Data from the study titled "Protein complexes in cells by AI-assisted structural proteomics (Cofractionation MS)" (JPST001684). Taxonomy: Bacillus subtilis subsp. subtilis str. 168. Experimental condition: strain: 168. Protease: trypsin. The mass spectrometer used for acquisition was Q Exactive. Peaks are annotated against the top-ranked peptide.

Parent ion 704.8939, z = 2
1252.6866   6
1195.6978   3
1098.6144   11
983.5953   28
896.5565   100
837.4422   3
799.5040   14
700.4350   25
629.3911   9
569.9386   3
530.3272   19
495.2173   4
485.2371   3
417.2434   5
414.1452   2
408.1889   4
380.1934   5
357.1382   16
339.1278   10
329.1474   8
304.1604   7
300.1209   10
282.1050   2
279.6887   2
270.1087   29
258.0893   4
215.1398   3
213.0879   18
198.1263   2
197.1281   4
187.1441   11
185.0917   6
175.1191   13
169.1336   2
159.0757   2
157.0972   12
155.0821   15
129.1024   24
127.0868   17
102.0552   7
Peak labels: 175.1191 [y1 +R], 304.1604 [y2 +E], 417.2434 [y3 +I], 530.3272 [y4 +L], 629.3911 [y5 +V], 700.4350 [y6 +A], 799.5040 [y7 +V], 896.5565 [y8 +P], 983.5953 [y9 +S], 1098.6144 [y10 +D], 1252.6866 [y12 +GP], 157.0972 [b2 +GV], 408.1889 [b5-H2O], 495.2173 [b6-H2O], 129.1024 [a2], 127.0868 [int(GP-CO)], 155.0821 [int(GP)], 169.1336 [int(PV-CO)], 185.0917 [int(SP)], 197.1281 [int(PV)], 213.0879 [int(PD)], 270.1087 [int(GPD)], 300.1209 [int(PDS)], 357.1382 [int(GPDS)], 102.0552 [imm E]
Likeliest peptide: GVGPDSPVAVLIER
Confidence: 0.99
Elemental formula: C62H105N17O20
Calculated monoisotopic mass: 1407.7722 Da
Error: +0.8 ppm
Matched intensity: 86%
Bonds covered: 11 of 13
Protein: Surfactin synthase subunit 1 (srfAA, P27206)
Residues: 507-520
Taxon: Bacillus subtilis